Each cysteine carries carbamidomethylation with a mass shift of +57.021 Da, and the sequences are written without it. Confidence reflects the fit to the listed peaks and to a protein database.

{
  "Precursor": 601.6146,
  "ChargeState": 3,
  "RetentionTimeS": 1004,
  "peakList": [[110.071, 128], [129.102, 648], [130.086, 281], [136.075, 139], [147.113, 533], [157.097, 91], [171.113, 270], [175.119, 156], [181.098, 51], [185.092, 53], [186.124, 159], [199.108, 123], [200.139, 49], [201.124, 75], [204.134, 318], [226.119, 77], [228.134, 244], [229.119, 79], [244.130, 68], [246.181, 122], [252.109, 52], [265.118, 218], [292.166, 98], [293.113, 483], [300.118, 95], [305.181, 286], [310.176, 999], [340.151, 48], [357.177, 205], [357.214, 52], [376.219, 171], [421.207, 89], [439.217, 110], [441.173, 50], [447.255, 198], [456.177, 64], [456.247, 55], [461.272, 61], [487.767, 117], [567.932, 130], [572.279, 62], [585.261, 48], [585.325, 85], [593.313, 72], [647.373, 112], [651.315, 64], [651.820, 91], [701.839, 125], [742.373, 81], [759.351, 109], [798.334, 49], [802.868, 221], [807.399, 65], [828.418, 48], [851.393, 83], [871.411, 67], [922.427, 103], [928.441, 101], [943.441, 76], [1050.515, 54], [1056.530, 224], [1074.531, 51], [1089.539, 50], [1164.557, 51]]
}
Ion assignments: y1 +K = 147.113 | y2 +G = 204.134 | y3 +T = 305.181 | y4 +A = 376.219 | y5 +A = 447.255 | y7 +SI = 647.373 | y8 +C = 807.399 | y9 +D = 922.427 | y10 +K = 1050.515 | y11 +N = 1164.557 | y12^2 +H = 651.315 | y13^2 +T = 701.839 | y14^2 +D = 759.351 | y15^2 +S = 802.868 | y16^2 +P = 851.393 | y16^3 = 567.932 | b2 +TP = 199.108 | y1-18 = 129.102 | y1-17 = 130.086 | y2-18 = 186.124 | b2-18 = 181.098 | a2 = 171.113 | internal AAT-18 = 226.119 | internal AAT = 244.130 | internal PSD = 300.118 | internal IAAT = 357.214 | internal SDTH = 441.173 | imm. H = 110.071 | y12^2 iso1 = 651.820
Assignment: TPSDTHNKDCSIAATGK
Posterior probability: 0.99
Could also be: nothing close
PTMs: only the fixed ones
Calculated monoisotopic mass: 1801.8265 Da
From protein: Protein lin-37 homolog (LIN37, Q96GY3)
Position in protein: 47-63

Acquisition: The sample analysed here came from Homo sapiens. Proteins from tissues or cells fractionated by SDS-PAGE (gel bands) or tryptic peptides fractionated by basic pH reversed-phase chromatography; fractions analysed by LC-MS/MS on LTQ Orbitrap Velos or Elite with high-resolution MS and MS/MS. Sample conditions: clinical group: histologically normal; time: adult; material: testis; extract: basic reversed-phase peptide fractionation; method: basic reversed-phase fractionation, LTQ Orbitrap Elite; fraction: 13. Proteins were cut into peptides with trypsin. Ion dissociation was performed by HCD.